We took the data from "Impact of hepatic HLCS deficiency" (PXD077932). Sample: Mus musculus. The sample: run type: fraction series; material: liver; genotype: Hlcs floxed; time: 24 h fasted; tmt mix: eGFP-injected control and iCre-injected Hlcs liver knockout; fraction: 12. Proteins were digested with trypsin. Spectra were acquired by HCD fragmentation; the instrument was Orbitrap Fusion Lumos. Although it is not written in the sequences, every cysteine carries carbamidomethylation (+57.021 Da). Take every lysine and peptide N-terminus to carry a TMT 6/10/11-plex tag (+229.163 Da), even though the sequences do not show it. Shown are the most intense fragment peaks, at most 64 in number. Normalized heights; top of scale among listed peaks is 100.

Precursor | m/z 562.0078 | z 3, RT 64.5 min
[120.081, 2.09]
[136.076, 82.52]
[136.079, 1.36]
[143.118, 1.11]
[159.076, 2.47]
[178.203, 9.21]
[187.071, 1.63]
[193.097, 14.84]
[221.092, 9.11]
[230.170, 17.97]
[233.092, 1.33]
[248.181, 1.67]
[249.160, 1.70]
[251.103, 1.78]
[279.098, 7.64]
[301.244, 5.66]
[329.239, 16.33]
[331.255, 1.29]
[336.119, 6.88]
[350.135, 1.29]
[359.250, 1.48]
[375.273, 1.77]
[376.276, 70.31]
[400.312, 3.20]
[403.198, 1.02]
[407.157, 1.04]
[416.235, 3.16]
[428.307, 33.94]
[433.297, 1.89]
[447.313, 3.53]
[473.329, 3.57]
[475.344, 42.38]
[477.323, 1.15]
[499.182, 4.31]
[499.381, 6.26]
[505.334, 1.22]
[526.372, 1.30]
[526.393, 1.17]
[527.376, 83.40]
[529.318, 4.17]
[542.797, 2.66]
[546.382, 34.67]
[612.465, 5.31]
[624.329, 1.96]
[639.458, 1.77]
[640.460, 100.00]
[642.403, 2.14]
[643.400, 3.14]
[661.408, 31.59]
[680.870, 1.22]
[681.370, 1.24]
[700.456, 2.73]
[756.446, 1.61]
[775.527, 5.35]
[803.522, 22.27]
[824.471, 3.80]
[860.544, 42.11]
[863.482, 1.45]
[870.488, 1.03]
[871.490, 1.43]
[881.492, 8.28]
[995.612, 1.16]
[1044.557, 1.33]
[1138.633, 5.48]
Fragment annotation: 376.276 [y1], 475.344 [y2], 546.382 [y3], 661.408 [y4], 824.471 [y5], 881.492 [y6], 1044.557 [y7], 329.239 [b1], 428.307 [b2], 527.376 [b3], 640.460 [b4], 803.522 [b5], 860.544 [b6], 1138.633 [b8], 359.250 [y1-NH3], 643.400 [y4-H2O], 863.482 [y6-H2O], 301.244 [a1], 400.312 [a2], 499.381 [a3], 612.465 [a4], 775.527 [a5], 159.076 [int DA-CO], 187.071 [int DA], 193.097 [int YG-CO], 221.092 [int YG], 251.103 [int YD-CO], 279.098 [int YD], 336.119 [int GYD], 350.135 [int YDA], 407.157 [int GYDA], 499.182 [int YGYD], 136.076 [imm. Y], 230.170 [cleaved tag]
Top candidate: VVVLYGYDAVK (almost certain, 99%)
Molecular formula: C75[13C]8H132N14[15N]2O20; Calculated mass: 1683.0013 Da; Mass error: +0.2 ppm; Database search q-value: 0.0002; Observed mass: 1683.002 Da